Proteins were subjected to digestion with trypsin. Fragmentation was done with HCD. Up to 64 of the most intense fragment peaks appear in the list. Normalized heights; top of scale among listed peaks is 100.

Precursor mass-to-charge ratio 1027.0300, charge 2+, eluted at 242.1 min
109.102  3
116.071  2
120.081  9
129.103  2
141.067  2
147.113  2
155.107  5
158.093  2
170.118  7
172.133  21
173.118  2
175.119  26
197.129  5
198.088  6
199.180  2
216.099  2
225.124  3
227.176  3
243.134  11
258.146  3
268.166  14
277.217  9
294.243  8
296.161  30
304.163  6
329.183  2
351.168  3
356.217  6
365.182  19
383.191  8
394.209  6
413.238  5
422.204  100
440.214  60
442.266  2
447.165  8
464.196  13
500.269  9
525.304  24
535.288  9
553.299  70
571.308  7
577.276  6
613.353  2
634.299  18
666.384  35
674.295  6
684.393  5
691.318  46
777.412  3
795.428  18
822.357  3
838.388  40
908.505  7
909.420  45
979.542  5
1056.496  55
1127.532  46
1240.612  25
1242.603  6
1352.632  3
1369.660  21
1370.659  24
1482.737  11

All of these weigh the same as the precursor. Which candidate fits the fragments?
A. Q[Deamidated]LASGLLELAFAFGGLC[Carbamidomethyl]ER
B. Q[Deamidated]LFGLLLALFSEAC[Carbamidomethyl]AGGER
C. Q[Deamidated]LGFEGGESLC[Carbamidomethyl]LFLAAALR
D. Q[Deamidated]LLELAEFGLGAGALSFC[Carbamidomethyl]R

Chosen: A (Q[Deamidated]LASGLLELAFAFGGLC[Carbamidomethyl]ER). Matched b and y ion counts: 16 for A, 4 for B, 2 for C and 3 for D.

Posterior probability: 99%
Annotation: 120.081: imm. F, 158.093: y_1-NH3, 175.119: y_1, 198.088: int. ASG-H2O, 199.180: int. LL-CO, 216.099: int. ASG, 225.124: b_2-H2O, 227.176: int. LL, 243.134: b_2, 258.146: int. SGL, 296.161: b_3-H2O, 304.163: y_2, 329.183: int. LASG, 356.217: int. LLE, 383.191: b_4-H2O, 413.238: int. GLLE, 440.214: b_5-H2O, 447.165: y_3-NH3, 464.196: y_3, 553.299: b_6-H2O, 571.308: b_6, 577.276: y_4, 634.299: y_5, 666.384: b_7-H2O, 674.295: y_6-NH3, 684.393: b_7, 691.318: y_6, 795.428: b_8-H2O, 838.388: y_7, 908.505: b_9-H2O, 909.420: y_8, 979.542: b_10-H2O, 1056.496: y_9, 1127.532: y_10, 1240.612: y_11, 1352.632: y_12-NH3, 1369.660: y_12, 1370.659: y_12 iso1, 1482.737: y_13